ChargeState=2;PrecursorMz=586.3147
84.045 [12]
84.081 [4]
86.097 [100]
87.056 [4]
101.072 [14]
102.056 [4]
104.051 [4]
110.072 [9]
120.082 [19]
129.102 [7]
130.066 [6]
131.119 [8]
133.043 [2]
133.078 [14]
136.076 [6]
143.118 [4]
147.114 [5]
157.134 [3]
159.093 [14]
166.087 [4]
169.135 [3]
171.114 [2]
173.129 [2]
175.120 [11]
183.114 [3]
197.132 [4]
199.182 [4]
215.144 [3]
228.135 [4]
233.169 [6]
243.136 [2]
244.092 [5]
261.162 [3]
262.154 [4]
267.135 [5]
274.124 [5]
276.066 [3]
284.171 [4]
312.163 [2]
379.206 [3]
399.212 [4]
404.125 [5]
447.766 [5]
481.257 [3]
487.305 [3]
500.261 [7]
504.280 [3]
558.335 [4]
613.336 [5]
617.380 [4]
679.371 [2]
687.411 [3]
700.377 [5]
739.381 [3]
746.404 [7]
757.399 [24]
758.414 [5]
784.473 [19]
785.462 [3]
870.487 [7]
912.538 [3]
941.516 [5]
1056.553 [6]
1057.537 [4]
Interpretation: LNHQLEGLTF
Match confidence: doubtful, 30%
Measured neutral mass: 1170.615 Da
Fragment ions:
m/z 84.045: immonium E-H2O
m/z 86.097: immonium L/I
m/z 87.056: immonium N
m/z 101.072: immonium Q
m/z 102.056: immonium E
m/z 110.072: immonium H
m/z 120.082: immonium F
m/z 166.087: y1
m/z 228.135: b2
m/z 267.135: y2
m/z 379.206: int. HQL
m/z 679.371: y6

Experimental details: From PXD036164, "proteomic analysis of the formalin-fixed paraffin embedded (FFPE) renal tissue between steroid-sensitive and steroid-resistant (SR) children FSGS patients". The sample was taken from Homo sapiens. Sample conditions: material: kidney biopsy, formalin-fixed paraffin-embedded; clinical group: focal segmental glomerulosclerosis (children). The peptides come from proteins digested with trypsin. Which instrument and fragmentation? Q Exactive HF and HCD.